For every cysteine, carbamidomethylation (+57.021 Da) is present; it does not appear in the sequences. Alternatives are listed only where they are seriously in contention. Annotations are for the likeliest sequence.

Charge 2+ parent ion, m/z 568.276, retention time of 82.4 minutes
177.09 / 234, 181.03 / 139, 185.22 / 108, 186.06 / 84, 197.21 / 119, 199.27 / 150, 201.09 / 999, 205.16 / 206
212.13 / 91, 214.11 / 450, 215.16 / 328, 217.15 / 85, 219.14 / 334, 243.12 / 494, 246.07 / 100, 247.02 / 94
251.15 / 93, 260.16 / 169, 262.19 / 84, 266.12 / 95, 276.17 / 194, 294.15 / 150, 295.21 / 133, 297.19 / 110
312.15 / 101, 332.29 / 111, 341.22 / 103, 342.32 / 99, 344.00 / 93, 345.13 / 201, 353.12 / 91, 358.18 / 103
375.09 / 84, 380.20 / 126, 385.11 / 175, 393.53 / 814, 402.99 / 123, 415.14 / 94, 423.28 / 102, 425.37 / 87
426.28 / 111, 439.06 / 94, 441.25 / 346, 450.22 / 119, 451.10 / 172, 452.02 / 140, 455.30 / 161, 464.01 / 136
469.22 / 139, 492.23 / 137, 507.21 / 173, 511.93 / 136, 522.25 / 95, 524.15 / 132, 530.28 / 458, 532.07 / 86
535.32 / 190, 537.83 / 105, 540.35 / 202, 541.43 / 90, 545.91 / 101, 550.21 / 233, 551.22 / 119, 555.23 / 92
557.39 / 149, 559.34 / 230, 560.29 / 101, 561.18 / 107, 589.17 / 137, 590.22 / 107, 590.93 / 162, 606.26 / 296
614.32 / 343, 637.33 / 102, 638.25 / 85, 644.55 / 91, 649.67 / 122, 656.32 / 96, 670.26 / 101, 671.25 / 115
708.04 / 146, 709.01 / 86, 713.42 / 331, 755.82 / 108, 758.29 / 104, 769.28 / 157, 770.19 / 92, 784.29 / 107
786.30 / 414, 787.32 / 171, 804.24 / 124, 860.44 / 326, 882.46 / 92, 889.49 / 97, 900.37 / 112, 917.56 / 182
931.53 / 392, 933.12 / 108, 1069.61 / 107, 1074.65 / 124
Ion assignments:
219.14	y(2)
332.29	y(3)
530.28	y(5)
214.11	b(2)
345.13	b(3)
492.23	b(4)
606.26	b(5)
201.09	y(2)-H2O
786.30	b(7)-H2O
559.34	p-H2O++
Shortlist: {"VNMFNPTLEA": "99%"}
Monoisotopic mass: 1134.5379 Da
Bond coverage: 6 of 9
Protein's organism: Mus musculus
Cleavage: one end was not made by the enzyme

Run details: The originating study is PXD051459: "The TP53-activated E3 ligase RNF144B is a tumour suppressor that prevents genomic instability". The sample was sourced from Mus musculus. Experimental condition: material: oncogene-expressing (E1A, HRas G12V) mouse embryonic fibroblasts; genotype: control shRNA (Renilla); medium: DMEM with 10% FBS. Digestion: trypsin. Measured on Orbitrap Eclipse (HCD). Fragment m/z values are accurate only to about 0.5.